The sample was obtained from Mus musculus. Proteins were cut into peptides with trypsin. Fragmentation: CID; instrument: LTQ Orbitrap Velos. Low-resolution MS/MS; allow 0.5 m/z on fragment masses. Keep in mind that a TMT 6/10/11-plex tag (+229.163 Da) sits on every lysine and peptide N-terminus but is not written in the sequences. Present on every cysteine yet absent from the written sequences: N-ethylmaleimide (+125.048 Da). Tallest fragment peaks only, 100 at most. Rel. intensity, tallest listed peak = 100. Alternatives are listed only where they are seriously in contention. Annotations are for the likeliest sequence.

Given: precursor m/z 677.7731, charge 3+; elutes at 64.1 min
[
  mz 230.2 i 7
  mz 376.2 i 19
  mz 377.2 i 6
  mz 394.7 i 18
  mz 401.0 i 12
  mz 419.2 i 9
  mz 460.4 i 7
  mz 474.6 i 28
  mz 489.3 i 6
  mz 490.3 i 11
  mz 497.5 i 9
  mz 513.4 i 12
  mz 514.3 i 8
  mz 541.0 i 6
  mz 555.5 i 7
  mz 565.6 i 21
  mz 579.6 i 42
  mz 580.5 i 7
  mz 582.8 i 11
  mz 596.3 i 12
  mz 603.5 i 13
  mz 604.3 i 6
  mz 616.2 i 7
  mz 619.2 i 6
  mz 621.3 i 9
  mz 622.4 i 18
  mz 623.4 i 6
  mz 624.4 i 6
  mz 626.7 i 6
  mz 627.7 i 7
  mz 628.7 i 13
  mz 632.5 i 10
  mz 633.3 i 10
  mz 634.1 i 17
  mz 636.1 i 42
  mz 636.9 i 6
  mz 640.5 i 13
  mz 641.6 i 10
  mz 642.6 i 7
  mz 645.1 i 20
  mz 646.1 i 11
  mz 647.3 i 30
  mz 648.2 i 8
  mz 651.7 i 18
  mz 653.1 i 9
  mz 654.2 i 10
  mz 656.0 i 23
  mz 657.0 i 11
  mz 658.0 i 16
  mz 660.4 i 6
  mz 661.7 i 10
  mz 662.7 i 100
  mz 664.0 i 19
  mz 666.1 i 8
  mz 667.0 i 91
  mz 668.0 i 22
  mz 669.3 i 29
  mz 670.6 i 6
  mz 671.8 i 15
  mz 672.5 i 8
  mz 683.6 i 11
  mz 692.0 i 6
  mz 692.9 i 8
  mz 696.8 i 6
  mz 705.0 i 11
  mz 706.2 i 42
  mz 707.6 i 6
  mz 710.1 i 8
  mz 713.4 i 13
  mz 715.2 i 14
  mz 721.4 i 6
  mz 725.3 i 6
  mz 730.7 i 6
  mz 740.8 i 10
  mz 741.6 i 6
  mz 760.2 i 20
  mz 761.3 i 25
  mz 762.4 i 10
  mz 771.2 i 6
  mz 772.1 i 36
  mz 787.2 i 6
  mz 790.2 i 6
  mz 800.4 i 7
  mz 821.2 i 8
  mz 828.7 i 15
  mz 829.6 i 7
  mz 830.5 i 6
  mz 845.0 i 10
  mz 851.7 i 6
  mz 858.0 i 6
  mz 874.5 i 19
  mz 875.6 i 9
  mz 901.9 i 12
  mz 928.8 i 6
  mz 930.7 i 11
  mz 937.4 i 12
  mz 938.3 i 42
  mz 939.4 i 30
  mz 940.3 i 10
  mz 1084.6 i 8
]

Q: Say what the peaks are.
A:
y1 +K: 376.2
y2 +I: 489.3
y3 +N: 603.5
y5 +SA: 761.3
y6 +L: 874.5
y8 +PI: 1084.6
b3 +NVK: 800.4
b3²⁺: 401.0
b6²⁺ +FPI: 579.6
b7²⁺ +L: 636.1
b9²⁺ +SA: 715.2
b10²⁺ +N: 772.1
b11²⁺ +I: 828.7
b9-H2O²⁺: 706.2
parent-H2O³⁺: 671.8
y1 isotope: 377.2
y3 isotope: 604.3
y5 isotope: 762.4
y6 isotope: 875.6

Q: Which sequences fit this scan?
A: NVKFPILSANIK, confident, 98%

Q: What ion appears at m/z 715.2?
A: The ion observed at m/z 715.2 is b9²⁺. It represents the first 9 residues (NVKFPILSA), charge 2+.

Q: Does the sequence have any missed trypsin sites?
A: The peptide has 1, after K3.